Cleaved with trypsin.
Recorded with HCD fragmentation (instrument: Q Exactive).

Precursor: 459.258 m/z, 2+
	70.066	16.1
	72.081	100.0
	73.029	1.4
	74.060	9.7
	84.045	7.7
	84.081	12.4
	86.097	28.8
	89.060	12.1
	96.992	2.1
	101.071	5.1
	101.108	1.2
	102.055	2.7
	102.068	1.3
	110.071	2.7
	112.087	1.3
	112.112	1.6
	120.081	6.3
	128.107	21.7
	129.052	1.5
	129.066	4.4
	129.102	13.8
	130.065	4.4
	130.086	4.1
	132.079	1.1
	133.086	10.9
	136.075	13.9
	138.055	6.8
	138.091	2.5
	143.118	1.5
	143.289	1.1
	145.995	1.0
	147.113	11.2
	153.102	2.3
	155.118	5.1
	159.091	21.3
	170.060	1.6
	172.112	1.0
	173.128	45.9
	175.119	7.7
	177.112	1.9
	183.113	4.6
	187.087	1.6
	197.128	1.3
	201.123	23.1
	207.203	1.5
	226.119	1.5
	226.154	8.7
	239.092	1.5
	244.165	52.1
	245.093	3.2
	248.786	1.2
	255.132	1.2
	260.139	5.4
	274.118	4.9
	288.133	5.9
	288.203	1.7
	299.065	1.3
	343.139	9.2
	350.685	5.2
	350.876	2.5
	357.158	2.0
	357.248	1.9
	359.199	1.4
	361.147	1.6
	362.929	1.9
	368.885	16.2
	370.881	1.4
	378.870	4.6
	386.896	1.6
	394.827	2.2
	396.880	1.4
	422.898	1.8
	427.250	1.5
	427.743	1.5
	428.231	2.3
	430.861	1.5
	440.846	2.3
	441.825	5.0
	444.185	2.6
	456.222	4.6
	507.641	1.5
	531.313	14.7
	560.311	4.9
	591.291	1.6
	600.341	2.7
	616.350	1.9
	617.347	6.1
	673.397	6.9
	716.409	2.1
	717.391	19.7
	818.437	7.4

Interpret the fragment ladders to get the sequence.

Precursor (2+) at m/z 459.258: neutral mass 916.501 Da.

Reading the y ions from the C-terminus, with water plus a proton (19.018) as the start:
y1 147.113: +128.095 = K
y2 244.165: +97.052 = P
y3 357.248: +113.083 = L/I
y5 531.313: +174.065 = possibly S + S
y6 717.391: +186.078 = W
y7 818.437: +101.046 = T
From the last y ion up to MH+: 99.07 = V

Together the steps give VTW[174.065 Da]LPK, with each open stretch written as its mass. Each L may be isoleucine.

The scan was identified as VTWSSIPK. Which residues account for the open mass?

SS accounts for the 174.065 gap (calc. 174.064).
The whole peptide comes to 916.502 Da, against 916.501 measured.

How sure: 99%
Matched peaks: 70.066 = immonium P, 72.081 = immonium V, 74.060 = immonium T, 84.081 = immonium K-NH3, 86.097 = immonium L/I, 101.108 = immonium K, 129.102 = y1-H2O, 130.086 = y1-NH3, 147.113 = y1, 159.091 = immonium W, 173.128 = a2, 183.113 = b2-H2O, 201.123 = b2, 226.154 = y2-H2O, 244.165 = y2, 260.139 = int TW-CO, 274.118 = int WS, 288.133 = int TW, 343.139 = int WSS-H2O, 350.685 = y6-NH3++, 357.248 = y3, 359.199 = y6++, 361.147 = int WSS, 427.250 = y4-NH3, 456.222 = b4-H2O, 531.313 = y5, 717.391 = y6, 818.437 = y7